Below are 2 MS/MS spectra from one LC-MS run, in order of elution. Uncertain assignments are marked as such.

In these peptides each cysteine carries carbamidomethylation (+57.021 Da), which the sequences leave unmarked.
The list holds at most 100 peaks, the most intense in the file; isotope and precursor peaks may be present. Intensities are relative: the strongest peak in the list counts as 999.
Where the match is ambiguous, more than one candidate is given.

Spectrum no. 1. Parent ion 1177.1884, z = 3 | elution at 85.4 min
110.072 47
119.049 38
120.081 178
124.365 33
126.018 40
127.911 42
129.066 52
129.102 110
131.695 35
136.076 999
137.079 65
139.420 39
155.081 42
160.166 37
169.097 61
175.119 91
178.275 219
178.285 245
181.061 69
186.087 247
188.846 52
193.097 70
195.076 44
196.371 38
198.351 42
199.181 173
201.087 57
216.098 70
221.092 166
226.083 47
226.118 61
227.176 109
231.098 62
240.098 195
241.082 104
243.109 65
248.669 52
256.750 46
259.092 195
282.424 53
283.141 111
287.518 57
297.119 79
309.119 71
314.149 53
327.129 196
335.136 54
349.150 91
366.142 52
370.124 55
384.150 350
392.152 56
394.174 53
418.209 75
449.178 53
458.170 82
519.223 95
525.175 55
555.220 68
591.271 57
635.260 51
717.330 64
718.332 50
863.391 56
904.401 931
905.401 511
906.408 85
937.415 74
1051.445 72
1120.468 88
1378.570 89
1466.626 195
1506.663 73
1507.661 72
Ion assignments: none
Top candidate: unidentified

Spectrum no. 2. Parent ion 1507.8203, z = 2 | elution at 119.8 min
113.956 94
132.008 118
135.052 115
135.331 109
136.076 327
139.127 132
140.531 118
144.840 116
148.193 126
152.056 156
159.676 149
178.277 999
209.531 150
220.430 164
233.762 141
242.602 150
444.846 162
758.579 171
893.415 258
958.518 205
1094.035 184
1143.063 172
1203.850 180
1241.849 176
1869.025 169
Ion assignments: none
Top candidate: unassigned

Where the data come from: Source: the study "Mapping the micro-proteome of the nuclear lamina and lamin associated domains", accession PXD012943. The sample analysed here came from Mus musculus. The protein sample was treated with trypsin for digestion. Instrument = LTQ Orbitrap; fragmentation = HCD.